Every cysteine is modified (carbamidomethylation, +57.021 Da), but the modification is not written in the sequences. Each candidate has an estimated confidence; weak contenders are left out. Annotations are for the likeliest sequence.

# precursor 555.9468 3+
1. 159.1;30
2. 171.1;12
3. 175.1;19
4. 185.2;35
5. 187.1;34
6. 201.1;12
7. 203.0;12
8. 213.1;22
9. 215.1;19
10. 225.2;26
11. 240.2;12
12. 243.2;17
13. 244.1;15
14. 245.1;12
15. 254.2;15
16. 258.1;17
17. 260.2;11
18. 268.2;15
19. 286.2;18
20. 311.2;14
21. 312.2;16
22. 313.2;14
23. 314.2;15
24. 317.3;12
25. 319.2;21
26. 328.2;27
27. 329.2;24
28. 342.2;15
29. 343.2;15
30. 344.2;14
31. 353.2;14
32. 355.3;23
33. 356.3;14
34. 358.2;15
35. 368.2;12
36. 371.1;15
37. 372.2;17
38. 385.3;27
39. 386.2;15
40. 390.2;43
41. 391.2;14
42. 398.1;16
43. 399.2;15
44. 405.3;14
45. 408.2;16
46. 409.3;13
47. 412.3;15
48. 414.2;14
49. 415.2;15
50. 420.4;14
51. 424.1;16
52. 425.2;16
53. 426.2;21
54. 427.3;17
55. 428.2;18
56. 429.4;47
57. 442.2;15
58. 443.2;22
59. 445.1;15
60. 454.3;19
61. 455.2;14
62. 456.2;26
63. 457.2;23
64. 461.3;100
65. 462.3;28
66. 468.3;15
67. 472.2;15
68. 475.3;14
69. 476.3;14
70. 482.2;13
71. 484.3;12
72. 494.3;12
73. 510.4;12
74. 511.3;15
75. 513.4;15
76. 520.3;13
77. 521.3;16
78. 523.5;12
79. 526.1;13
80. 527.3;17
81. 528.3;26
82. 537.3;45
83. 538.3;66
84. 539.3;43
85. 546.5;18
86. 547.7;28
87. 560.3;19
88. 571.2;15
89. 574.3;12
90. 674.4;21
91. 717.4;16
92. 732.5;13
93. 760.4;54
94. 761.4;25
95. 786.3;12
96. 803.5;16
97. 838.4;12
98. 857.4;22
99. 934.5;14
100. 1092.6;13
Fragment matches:
175.1 y1
185.2 a2
213.1 b2
319.2 y3
328.2 b3
372.2 y4-18
390.2 y4
391.2 y4 13C
443.2 y5-18
461.3 y5
462.3 y5 13C
560.3 y6
574.3 b5
674.4 y7 or b13^2
732.5 b7
803.5 y8
934.5 y9
1092.6 y11
Candidate: LVDVFSAMENVAAGSR
Chance of being right: 99%
Modifications: none; Chemical formula: C71H116N20O24S; Mass error: -0.4 ppm; Bond coverage: 10 of 15; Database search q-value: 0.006; Measured neutral mass: 1664.819 Da; Order taken from the database: L1-V2, V4-F5, S6-A7, E9-N10, G14-S15

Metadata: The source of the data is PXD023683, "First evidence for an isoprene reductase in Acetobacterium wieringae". Sample conditions: organism: enrichment culture (Acetobacterium wieringae and Comamonas sp.); material: cells; medium: H2/bicarbonate minimal medium; treatment: isoprene; time: 10 days. Protein digestion was performed with trypsin. Instrument: Orbitrap Fusion Lumos (fragmentation by HCD). Expect fragment mass errors of up to 0.5 m/z.